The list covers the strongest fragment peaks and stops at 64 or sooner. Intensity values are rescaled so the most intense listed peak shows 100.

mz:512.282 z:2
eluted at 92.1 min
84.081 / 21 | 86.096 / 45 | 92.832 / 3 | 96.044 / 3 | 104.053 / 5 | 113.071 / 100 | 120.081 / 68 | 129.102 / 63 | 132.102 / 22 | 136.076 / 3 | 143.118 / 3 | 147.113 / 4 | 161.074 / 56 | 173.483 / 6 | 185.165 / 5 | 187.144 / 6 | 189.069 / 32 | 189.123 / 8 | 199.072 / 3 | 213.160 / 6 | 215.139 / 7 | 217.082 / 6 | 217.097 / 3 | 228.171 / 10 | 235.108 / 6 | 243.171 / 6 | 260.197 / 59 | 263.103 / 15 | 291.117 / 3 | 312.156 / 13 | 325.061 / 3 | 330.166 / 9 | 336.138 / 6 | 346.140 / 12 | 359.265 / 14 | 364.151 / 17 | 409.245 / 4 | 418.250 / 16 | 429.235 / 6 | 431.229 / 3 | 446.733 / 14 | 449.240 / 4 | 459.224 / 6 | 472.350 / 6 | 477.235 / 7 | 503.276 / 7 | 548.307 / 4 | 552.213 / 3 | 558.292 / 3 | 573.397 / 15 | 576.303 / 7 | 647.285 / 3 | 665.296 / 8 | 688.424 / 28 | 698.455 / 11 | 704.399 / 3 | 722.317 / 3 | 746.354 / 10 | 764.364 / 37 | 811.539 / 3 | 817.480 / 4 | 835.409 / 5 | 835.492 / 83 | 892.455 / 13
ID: GMFDTLVKI [99%]
Calculated monoisotopic mass: 1022.5471 Da; Cleavages seen: 7 of 8; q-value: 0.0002; Protein: Solute carrier family 25 member 32 (SLC25A32, Q9H2D1); Species: Homo sapiens; Stretches of unproven order: G1-M2
Assigned peaks:
- 84.081: immonium K-NH3
- 86.096: immonium L/I
- 104.053: immonium M
- 120.081: immonium F
- 132.102: y1
- 161.074: a2
- 185.165: LV-CO internal
- 187.144: TL-CO internal
- 189.069: b2
- 199.072: DT-H2O internal
- 213.160: LV internal
- 215.139: TL internal
- 217.082: DT internal
- 228.171: VK internal
- 235.108: FD-CO internal
- 243.171: y2-NH3
- 260.197: y2
- 263.103: FD internal
- 312.156: DTL-H2O internal
- 330.166: DTL internal
- 336.138: b3
- 346.140: FDT-H2O internal
- 359.265: y3
- 364.151: FDT internal
- 409.245: y7-H2O^2
- 418.250: y7^2
- 429.235: DTLV internal
- 446.733: b8^2
- 472.350: y4
- 477.235: FDTL internal
- 503.276: parent-H2O^2
- 552.213: b5
- 573.397: y5
- 647.285: b6-H2O
- 665.296: b6
- 688.424: y6
- 746.354: b7-H2O
- 764.364: b7
- 817.480: y7-H2O
- 835.492: y7
- 892.455: b8

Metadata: Sample organism: Homo sapiens. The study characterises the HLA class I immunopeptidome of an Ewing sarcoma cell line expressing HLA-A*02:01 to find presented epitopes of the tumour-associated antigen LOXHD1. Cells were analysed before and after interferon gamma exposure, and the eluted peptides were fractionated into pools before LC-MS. HLA-I complexes from SK-N-MC/HLA-A*02:01 cells were immunoprecipitated (bb7.2 then w6/32) and acid-eluted. Peptides were fractionated on monolithic C18 RP-HPLC into pools, then analysed label-free on an Orbitrap Fusion. A protease was not used on the sample before the peptides were measured. Fragmentation by HCD; spectra measured on Orbitrap Fusion.